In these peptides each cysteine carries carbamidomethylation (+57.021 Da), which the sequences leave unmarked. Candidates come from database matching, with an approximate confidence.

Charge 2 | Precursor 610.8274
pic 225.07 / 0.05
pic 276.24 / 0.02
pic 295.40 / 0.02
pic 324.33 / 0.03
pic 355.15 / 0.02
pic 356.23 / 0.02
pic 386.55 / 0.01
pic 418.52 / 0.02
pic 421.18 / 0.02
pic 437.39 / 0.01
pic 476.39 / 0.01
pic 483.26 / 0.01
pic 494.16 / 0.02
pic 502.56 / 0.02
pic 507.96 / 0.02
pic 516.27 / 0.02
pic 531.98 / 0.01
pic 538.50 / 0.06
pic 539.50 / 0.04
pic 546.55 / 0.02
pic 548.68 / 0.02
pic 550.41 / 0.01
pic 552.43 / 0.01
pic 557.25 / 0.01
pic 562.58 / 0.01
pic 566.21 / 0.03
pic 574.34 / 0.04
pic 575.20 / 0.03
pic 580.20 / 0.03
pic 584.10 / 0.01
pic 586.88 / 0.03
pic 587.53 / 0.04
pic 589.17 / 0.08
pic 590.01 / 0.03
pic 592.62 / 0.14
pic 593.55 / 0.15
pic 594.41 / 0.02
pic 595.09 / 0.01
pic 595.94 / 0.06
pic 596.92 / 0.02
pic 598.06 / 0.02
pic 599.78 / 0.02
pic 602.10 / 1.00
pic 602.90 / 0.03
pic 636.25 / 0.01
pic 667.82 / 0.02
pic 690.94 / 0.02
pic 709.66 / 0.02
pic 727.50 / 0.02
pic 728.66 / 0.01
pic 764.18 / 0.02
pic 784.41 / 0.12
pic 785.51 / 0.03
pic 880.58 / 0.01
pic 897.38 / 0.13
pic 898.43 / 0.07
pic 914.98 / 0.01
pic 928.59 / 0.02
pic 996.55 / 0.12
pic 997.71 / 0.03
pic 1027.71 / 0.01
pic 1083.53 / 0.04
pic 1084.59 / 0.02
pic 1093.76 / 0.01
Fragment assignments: [(225.07, "b2"), (276.24, "y2-18"), (324.33, "b3"), (602.10, "prec-18^2+"), (784.41, "y7"), (785.51, "y7 M+1"), (897.38, "y8"), (898.43, "y8 M+1"), (996.55, "y9"), (997.71, "y9 M+1"), (1083.53, "y10"), (1084.59, "y10 M+1")]
Candidates:
1) HSVIGSSCVIR[Label:13C(6)]: 99%
Elemental formula: C44[13C]6H87N17O16S
Monoisotopic mass: 1219.6439 Da
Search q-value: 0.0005
Taxon: Mus musculus
Precursor neutral mass: 1219.640 Da
Order not shown by the fragments: G5-R11

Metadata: Material from Mus musculus was analysed. The sample: strain: TtT/GF; material: cultured cells; silac mix: vehicle (light) and TGFβ (heavy); fraction: fraction 18. Digestion: trypsin. Measurements were performed with LTQ Orbitrap as the instrument. Fragment m/z values are accurate only to about 0.5.